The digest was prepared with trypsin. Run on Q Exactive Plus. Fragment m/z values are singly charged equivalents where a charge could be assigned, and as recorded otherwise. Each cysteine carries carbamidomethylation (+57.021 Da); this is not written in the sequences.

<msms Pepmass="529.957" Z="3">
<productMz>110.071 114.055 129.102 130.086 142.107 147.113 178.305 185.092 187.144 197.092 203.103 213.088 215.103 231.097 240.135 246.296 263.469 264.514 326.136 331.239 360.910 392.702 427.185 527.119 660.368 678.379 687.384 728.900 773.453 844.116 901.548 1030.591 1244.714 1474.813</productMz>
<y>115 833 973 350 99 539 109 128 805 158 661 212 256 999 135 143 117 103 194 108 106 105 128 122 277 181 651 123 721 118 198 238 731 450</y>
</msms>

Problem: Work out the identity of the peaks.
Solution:
mz,ion
114.06,b1
129.10,y1-H2O
130.09,y1-NH3
147.11,y1
197.09,b2-H2O
203.10,int(TE-CO)
213.09,int(TE-H2O)
215.10,b2
231.10,int(TE)
326.14,b3-H2O
427.19,b4-H2O
660.37,y5
678.38,y11-H2O^2
687.38,y11^2
728.90,y12-H2O^2
773.45,y6
901.55,y7
1030.59,y8
1244.71,y10
1474.81,y12

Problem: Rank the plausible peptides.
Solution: (ac)-ATETIEKIERLDK
Match probability: 0.99
Could also be: n/a

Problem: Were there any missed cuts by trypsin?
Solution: 2 in total, after K7 and R10.

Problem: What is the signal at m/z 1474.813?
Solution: The ion at m/z 1474.813 is y12, corresponding to the last 12 residues (TETIEKIERLDK), charge 1+.